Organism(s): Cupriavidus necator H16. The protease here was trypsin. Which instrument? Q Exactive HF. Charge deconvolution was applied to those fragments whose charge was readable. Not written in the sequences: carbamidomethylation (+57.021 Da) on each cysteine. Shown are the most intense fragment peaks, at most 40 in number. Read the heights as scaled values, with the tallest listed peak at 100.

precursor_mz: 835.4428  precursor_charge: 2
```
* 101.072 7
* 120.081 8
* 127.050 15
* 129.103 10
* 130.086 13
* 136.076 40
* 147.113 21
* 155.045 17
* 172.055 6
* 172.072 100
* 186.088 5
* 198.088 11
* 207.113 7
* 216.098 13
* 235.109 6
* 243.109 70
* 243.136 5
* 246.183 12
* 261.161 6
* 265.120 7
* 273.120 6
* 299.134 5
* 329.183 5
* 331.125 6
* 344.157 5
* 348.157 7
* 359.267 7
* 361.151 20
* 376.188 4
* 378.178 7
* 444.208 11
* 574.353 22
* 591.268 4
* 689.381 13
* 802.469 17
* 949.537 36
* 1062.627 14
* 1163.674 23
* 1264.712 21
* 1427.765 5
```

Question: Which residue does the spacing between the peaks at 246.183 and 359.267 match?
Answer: The two peaks differ by 113.084; this matches leucine or isoleucine (L/I), residue mass 113.084.

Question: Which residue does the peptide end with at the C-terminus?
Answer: Residue: lysine (K).

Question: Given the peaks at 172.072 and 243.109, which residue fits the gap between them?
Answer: Here the gap is 71.037, a match for alanine (A) with its residue mass of 71.037.

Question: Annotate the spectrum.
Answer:
imm(Q) 101.07
imm(F) 120.08
y1-H2O 129.10
y1-NH3 130.09
imm(Y) 136.08
y1 147.11
b2-NH3 155.05
b2 172.07
int(NA) 186.09
int(SQ-H2O) 198.09
int(AY-CO) 207.11
int(SQ) 216.10
int(AY) 235.11
b3 243.11
y2 246.18
int(LF) 261.16
int(YT) 265.12
int(SQL) 329.18
int(DSQ) 331.13
y3 359.27
int(FLD) 376.19
int(LDSQ) 444.21
y5 574.35
y6 689.38
y7 802.47
y8 949.54
y9 1062.63
y10 1163.67
y11 1264.71
y12 1427.77

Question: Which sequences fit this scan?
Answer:
1. GNAYTTLFLDSQLVK: confident, 99%

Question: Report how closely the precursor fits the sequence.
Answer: The expected m/z is 835.4434, making the error -0.7 ppm.

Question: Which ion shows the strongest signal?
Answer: You are looking at b2 at m/z 172.072, which corresponds to the first 2 residues (GN), charge 1+.

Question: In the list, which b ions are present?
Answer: b2 and b3.